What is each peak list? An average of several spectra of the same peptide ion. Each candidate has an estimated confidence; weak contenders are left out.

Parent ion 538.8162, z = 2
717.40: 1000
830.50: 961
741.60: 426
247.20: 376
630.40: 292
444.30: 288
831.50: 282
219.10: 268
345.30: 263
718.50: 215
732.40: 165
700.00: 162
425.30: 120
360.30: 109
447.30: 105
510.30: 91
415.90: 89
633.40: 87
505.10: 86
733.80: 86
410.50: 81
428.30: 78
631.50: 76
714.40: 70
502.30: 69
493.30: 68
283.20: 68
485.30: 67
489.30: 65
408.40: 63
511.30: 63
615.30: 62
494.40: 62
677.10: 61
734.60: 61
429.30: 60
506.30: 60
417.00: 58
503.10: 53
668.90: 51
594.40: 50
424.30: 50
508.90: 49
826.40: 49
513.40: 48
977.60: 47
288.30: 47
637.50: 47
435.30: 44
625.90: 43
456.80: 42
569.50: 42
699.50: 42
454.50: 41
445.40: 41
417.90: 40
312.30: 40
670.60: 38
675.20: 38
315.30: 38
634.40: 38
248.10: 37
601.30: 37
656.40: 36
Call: VFISWVGLR
Estimated probability: 0.99
Could also be: n/a
Modified residues: none
Calculated monoisotopic mass: 1075.6179 Da
Fragment annotation: 219.10 -> a2+, 247.20 -> b2+, 288.30 -> y2+, 345.30 -> y3+, 360.30 -> b3+, 415.90 -> y7++, 444.30 -> y4+, 445.40 -> y4+ 13C, 447.30 -> b4+, 489.30 -> y8++, 615.30 -> b5-H2O+, 630.40 -> y5+, 631.50 -> y5+ 13C, 633.40 -> b5+, 634.40 -> b5+ 13C, 699.50 -> y6-H2O+, 714.40 -> b6-H2O+, 717.40 -> y6+, 718.50 -> y6+ 13C, 732.40 -> b6+, 830.50 -> y7+, 831.50 -> y7+ 13C, 977.60 -> y8+

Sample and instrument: Sample from Escherichia coli. How were the ions fragmented? By CID. Fragment m/z values are accurate only to about 0.5.